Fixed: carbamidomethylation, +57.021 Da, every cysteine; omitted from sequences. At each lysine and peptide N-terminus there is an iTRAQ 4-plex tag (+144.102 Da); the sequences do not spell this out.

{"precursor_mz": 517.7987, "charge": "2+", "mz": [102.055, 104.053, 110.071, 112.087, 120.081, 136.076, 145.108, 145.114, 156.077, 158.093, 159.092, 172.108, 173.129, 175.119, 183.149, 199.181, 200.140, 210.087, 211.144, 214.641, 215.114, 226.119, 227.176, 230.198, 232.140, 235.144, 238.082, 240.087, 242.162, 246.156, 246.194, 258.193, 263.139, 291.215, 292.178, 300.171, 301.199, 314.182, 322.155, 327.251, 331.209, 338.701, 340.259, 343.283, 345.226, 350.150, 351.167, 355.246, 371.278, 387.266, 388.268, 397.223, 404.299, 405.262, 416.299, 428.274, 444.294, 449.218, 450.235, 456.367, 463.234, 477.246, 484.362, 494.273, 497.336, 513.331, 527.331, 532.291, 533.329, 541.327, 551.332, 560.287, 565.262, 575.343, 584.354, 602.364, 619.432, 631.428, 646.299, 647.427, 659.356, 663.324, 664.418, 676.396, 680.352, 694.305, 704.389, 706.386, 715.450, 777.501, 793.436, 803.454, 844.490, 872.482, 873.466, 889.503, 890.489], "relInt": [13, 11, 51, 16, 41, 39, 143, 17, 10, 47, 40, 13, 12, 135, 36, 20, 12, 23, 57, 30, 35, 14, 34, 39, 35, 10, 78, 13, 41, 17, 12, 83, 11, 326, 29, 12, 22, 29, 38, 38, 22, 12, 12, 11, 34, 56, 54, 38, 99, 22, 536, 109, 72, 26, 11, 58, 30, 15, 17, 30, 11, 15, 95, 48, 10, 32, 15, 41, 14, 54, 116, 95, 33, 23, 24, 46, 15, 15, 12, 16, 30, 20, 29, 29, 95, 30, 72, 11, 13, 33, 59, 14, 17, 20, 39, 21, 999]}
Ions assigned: 175.12 -> y1+ +R, 232.14 -> y2+ +G, 331.21 -> y3+ +V, 494.27 -> y4+ +Y, 680.35 -> y5+ +W, 793.44 -> y6+ +I, 397.22 -> y6++, 242.16 -> b1+ +P, 355.25 -> b2+ +I, 541.33 -> b3+ +W, 704.39 -> b4+ +Y, 803.45 -> b5+ +V, 158.09 -> y1-NH3+, 215.11 -> y2-NH3+, 314.18 -> y3-NH3+, 477.25 -> y4-NH3+, 663.32 -> y5-NH3+, 327.25 -> a2+, 513.33 -> a3+, 676.40 -> a4+, 112.09 -> imm(R-NH3), 136.08 -> imm(Y), 159.09 -> imm(W), 145.11 -> whole tag
Peptide call: PIWYVGR (0.99)
Mass error: -0.2 ppm
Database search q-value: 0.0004
From protein: 2-oxoglutarate dehydrogenase-like, mitochondrial (Ogdhl, E9Q7L0)
Protein positions: 987-993

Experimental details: Species sampled: Mus musculus. Sample conditions: material: sperm; itraq mix: Cmtm4 knockout and wild type. Digestion was done with trypsin. Mass spectrometer: Q Exactive.